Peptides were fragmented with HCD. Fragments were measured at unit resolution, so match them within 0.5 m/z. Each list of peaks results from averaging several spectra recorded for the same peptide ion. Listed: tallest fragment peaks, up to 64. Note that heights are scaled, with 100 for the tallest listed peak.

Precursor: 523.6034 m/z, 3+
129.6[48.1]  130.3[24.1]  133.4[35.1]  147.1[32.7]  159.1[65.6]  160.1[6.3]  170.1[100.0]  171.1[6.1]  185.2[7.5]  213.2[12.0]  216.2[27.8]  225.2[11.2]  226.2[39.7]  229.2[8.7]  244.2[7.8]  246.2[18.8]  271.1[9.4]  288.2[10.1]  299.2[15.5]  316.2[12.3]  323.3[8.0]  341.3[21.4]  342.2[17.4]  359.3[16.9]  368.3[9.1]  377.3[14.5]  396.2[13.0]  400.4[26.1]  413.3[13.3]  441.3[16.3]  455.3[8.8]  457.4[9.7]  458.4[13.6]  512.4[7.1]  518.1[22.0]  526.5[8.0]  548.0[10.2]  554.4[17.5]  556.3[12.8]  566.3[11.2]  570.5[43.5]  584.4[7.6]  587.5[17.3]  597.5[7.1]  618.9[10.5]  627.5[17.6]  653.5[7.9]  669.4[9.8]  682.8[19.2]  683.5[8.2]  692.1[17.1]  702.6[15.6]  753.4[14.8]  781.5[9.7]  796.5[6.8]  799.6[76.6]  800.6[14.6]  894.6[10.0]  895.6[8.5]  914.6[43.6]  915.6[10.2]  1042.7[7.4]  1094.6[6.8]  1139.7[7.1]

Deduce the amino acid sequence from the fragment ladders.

Neutral precursor mass: 1567.788 Da, from m/z 523.6034 at charge 3+.

The y series is read from the C-terminus and starts from water plus a proton (19.018):
y1 147.1: +128.1 = K/Q
y2 246.2: +99.1 = V
y3 359.3: +113.1 = L/I
y4 458.4: +99.1 = V
y5 587.5: +129.1 = E
y6 702.6: +115.1 = D
y7 799.6: +97.0 = P
y8 914.6: +115.0 = D
y9 1042.7: +128.1 = K/Q
y10 1139.7: +97.0 = P
From the end of the y ladder to the whole peptide (MH+): 429.1 = a stretch of undetermined residues

These steps get as far as <gap 429.1>P(K/Q)DPDEVLV(K/Q), leaving the gaps open. Any L could be I.

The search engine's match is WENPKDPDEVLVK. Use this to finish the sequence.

WEN weighs 429.165, for the gap of 429.1.
Whole peptide: calculated 1567.788 Da, measured 1567.788.

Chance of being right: 0.99
Assigned peaks:
| m/z | ion |
|---|---|
| 147.1 | y1 |
| 159.1 | imm(W) |
| 229.2 | y2-NH3 |
| 246.2 | y2 |
| 288.2 | a2 |
| 316.2 | b2 |
| 341.3 | y3-H2O |
| 359.3 | y3 |
| 400.4 | y7(2+) |
| 458.4 | y4 |
| 556.3 | b9(2+) |
| 570.5 | y10(2+) |
| 587.5 | y5 |
| 627.5 | y11(2+) |
| 653.5 | b11-H2O(2+) |
| 692.1 | y12(2+) |
| 702.6 | y6 |
| 753.4 | b6-NH3 |
| 781.5 | y7-H2O |
| 799.6 | y7 |
| 800.6 | y7 M+1 |
| 914.6 | y8 |
| 915.6 | y8 M+1 |
| 1042.7 | y9 |
| 1094.6 | b9-NH3 |
| 1139.7 | y10 |